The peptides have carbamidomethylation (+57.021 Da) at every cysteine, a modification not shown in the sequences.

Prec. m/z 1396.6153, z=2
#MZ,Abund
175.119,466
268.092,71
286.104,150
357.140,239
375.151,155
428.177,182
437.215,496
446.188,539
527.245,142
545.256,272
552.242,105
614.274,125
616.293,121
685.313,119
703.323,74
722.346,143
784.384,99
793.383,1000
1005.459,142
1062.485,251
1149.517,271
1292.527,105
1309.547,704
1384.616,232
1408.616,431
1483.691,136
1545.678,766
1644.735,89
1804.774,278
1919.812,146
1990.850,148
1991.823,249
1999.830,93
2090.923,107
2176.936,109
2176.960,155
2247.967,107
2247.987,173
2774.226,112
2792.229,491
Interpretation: DTSAAVASVADCVHVCSGPDAGLDFDR
Reliability: 99%
Modifications: only the fixed ones
Formula: C114H178N34O44S2
Calculated monoisotopic mass: 2791.2178 Da
Mass error: -0.6 ppm
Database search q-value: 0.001
Source protein: Rab proteins geranylgeranyltransferase component A (LOC118263436, A0A9R0EGD4)
Residues: 453-479
Measured neutral mass: 2791.216 Da
Annotation:
ion	m/z
y7	793.383
y14	1545.678
y12	1309.547
b5	446.188
y3	437.215
p	2792.229
y1	175.119
y13	1408.616
y16	1804.774
b6	545.256
y11	1149.517
y10	1062.485
b4-H2O	357.140
b14	1384.616
b5-H2O	428.177
b4	375.151
b3-H2O	286.104
y18	1990.850
y17	1919.812
y6	722.346
b6-H2O	527.245
y9	1005.459
b15	1483.691
b7	616.293
b8-H2O	685.313
y20	2176.936
y21	2247.967
y4	552.242
y12-NH3	1292.527
b9-H2O	784.384
b20	1999.830
y15	1644.735
b8	703.323

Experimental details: Species listed for the study: Spodoptera frugiperda and Trichoplusia ni. Sample conditions: strain: Sf21; material: cells; extract: tryptic peptides, high pH reversed-phase prefractionated; method: MaxQuant Andromeda peak list, HCD FTMS. Digestion enzyme: trypsin. Multiply charged fragments may be listed at their singly charged m/z, since the data were charge-deconvoluted.